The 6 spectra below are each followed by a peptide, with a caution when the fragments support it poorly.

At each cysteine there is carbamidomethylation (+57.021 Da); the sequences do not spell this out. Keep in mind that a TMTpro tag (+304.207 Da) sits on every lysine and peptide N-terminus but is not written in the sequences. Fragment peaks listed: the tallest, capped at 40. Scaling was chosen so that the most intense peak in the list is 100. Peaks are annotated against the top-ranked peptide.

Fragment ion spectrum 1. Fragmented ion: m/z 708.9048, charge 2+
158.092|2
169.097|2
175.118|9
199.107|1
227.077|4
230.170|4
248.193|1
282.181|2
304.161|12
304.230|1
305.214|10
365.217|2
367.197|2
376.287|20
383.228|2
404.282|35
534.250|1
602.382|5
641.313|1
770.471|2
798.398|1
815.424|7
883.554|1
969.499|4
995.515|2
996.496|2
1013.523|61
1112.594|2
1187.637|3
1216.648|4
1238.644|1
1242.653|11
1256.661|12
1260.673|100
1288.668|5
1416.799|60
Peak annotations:
y9+ 1013.523
p+ 1416.799
b1+ 404.282
a1+ 376.287
y2+ 304.161
tag ion 305.214
y1+ 175.118
y7+ 815.424
b3+ 602.382
b5+ 770.471
int PAL 282.181
y9-H2O+ 995.515
y1-NH3+ 158.092
int PTPA 367.197
int TPAL 383.228
y9-NH3+ 996.496
int PA 169.097
int PT 199.107
y7-NH3+ 798.398
y4+ 534.250
b6+ 883.554
int PALTEE 641.313
Candidate sequences:
#1 VPTPALTEER (95%)
Matched intensity: 61%

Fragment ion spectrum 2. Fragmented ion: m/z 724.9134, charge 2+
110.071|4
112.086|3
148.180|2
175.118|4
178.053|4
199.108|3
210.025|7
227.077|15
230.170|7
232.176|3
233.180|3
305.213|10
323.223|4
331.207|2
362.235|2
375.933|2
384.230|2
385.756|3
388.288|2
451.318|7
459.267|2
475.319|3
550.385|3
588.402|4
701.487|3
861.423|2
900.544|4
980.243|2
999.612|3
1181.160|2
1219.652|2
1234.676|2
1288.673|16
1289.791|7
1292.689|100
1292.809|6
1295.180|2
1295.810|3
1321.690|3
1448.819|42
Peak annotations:
p+ 1448.819
tag ion 305.213
b3+ 588.402
y1+ 175.118
b4+ 701.487
immonium R-NH3 112.086
b2+ 475.319
y7+ 861.423
b1+ 362.235
y4+ 459.267
y3+ 331.207
Candidate sequences:
#1 GLLLCEQVGR (90%)
Matched intensity: 26%

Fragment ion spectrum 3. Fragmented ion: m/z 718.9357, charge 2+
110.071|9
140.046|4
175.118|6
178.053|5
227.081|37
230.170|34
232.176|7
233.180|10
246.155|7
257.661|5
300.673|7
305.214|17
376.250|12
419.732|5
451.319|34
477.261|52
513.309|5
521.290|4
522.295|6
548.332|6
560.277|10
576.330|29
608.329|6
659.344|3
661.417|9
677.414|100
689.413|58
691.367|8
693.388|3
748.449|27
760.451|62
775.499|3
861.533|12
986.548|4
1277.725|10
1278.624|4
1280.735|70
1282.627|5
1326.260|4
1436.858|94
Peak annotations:
y3+ 677.414
p+ 1436.858
b5+ 760.451
b4+ 689.413
b2+ 477.261
y1+ 451.319
b3+ 576.330
y4+ 748.449
tag ion 305.214
y5+ 861.533
a4+ 661.417
a3+ 548.332
b7+ 986.548
Candidate sequences:
#1 GDVLAPEK (80%)

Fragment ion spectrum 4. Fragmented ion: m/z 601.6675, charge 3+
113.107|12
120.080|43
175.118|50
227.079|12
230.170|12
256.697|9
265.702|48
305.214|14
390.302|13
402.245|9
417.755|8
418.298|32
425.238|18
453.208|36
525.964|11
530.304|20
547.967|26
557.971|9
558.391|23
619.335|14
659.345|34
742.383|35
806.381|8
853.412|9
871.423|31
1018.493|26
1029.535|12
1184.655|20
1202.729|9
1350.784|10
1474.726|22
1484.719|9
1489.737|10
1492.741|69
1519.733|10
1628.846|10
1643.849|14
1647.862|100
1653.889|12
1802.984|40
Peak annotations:
y1+ 175.118
p+ 1802.984
y3+ 453.208
y7+ 1184.655
b3+ 619.335
tag ion 305.214
b7+ 1350.784
Candidate sequences:
#1 AQDAIKDYDR (40%)

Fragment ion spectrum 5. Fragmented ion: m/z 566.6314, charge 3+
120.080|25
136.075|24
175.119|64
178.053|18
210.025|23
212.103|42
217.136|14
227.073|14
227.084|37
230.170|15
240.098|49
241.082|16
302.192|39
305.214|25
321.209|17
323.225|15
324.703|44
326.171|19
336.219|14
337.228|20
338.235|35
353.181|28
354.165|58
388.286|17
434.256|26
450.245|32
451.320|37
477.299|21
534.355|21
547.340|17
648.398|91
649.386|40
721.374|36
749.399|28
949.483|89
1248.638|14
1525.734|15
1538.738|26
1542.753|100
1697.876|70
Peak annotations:
y7+ 949.483
p+ 1697.876
y1+ 175.119
y5+ 721.374
y3+ 450.245
b4+ 749.399
b1+ 434.256
tag ion 305.214
immonium F 120.080
b2+ 547.340
b8+ 1248.638
Candidate sequences:
#1 ELSDLDRDFQR (75%)

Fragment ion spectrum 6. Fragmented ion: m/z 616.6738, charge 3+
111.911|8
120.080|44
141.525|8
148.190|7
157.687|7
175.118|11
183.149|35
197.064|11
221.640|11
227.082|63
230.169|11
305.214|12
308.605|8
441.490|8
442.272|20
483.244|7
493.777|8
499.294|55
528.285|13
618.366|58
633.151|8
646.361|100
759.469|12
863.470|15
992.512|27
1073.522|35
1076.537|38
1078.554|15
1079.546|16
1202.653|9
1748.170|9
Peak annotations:
b3+ 646.361
a3+ 618.366
b2+ 499.294
immonium F 120.080
y9+ 992.512
b1+ 442.272
y8+ 863.470
tag ion 305.214
y1+ 175.118
b1++ 221.640
y11+ 1202.653
Candidate sequences:
#1 HGFPLESVQFGGLR (90%)
Matched intensity: 53%

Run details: Proteolysis was carried out with trypsin. The instrument was Orbitrap Exploris 480. Note that fragments of known charge are reported as if singly charged.